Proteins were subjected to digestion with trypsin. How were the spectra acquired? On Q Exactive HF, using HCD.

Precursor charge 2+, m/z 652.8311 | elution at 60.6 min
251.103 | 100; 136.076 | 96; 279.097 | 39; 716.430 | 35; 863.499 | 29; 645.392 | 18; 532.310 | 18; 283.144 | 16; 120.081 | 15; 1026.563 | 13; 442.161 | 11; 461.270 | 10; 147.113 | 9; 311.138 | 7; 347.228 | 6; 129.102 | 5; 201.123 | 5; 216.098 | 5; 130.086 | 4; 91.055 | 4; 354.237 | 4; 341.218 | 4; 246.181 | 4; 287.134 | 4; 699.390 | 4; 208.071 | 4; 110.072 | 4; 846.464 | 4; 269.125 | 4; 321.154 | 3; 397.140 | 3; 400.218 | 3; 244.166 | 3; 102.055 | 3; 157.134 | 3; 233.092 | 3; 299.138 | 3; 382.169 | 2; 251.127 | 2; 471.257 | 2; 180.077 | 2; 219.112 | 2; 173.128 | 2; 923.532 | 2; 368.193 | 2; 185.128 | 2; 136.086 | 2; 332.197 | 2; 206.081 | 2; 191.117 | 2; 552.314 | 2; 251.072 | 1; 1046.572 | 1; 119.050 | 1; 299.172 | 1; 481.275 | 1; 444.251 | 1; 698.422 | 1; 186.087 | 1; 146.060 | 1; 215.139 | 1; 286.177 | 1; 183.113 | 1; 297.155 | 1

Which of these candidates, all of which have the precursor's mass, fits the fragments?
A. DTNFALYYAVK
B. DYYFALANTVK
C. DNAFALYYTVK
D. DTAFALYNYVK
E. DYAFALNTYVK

Answer: B

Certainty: 0.99
Fragment annotation:
ion	m/z
imm F	120.081
y1-H2O	129.102
y1-NH3	130.086
imm Y	136.076
y1	147.113
int. AL-CO	157.134
int. TV-CO	173.128
int. TV-H2O	183.113
int. AL	185.128
int. AN	186.087
int. FA-CO	191.117
int. TV	201.123
int. NT	216.098
int. FA	219.112
y2	246.181
a2	251.103
int. ANT-H2O	269.125
b2	279.097
int. YF-CO	283.144
int. ANT	287.134
int. LAN	299.172
int. YF	311.138
int. FAL	332.197
y3	347.228
int. LANT	400.218
b3	442.161
y4	461.270
y5	532.310
y6	645.392
y7-H2O	698.422
y7	716.430
y8-NH3	846.464
y8	863.499
y9	1026.563